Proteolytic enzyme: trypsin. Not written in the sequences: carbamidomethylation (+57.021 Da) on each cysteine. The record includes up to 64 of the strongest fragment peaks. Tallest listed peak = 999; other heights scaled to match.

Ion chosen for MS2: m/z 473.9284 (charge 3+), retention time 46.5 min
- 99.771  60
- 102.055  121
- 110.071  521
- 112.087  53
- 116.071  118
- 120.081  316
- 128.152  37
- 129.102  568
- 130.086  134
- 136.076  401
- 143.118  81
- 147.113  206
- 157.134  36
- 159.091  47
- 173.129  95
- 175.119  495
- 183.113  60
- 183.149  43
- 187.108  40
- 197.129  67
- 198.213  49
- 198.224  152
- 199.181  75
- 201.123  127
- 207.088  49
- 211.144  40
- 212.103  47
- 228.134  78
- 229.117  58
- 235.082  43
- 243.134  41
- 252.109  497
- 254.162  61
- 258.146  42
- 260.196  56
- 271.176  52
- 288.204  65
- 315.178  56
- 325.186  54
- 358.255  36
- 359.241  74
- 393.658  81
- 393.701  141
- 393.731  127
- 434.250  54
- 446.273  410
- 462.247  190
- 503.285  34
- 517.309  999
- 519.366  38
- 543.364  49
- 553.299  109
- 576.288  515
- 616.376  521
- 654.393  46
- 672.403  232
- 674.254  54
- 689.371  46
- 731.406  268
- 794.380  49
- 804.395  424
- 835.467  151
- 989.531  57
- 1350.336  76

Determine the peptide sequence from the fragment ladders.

The 3+ precursor ion, m/z 473.9284, has neutral mass 1418.763 Da.

y ladder from the C-terminus, baseline water + proton = 19.018:
y1 175.119: +156.101 = R
y2 288.204: +113.085 = L/I
y3 359.241: +71.037 = A
y4 446.273: +87.032 = S
y5 517.309: +71.036 = A
y6 616.376: +99.067 = V
y7 731.406: +115.030 = D
What is left from the last y ion to MH+: 688.36 = a gap, left open

b series, read from the N-terminus, beginning at a proton (1.007):
b2 252.109: +251.102 = maybe H + N; order not shown
b4 462.247: +210.138 = maybe L/I + P; order not shown
b5 576.288: +114.041 = N
b6 689.371: +113.083 = L/I
b7 804.395: +115.024 = D

Putting the steps together: [251.102][210.138]NLDVASALR. This is not a full sequence. Any L could be I.

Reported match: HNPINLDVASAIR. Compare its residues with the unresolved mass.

251.102: HN, 251.102 by calculation
210.138: PI, 210.137 by calculation
Peptide mass: 1418.763 Da (calculated).

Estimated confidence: 0.99
Fragment matches:
| m/z | ion |
|---|---|
| 175.119 | y(1)+ |
| 288.204 | y(2)+ |
| 359.241 | y(3)+ |
| 446.273 | y(4)+ |
| 517.309 | y(5)+ |
| 616.376 | y(6)+ |
| 731.406 | y(7)+ |
| 252.109 | b(2)+ |
| 462.247 | b(4)+ |
| 576.288 | b(5)+ |
| 689.371 | b(6)+ |
| 804.395 | b(7)+ |
| 271.176 | y(2)-NH3+ |
| 235.082 | b(2)-NH3+ |
| 393.701 | b(7)-H2O++ |
| 434.250 | a(4)+ |
| 183.149 | internal-PI-CO |
| 201.123 | internal-LD-CO |
| 211.144 | internal-PI |
| 212.103 | internal-NP |
| 228.134 | internal-IN |
| 229.117 | internal-LD |
| 258.146 | internal-VAS |
| 325.186 | internal-NPI |
| 553.299 | internal-PINLD |
| 110.071 | H immonium |
| 112.087 | R-NH3 immonium |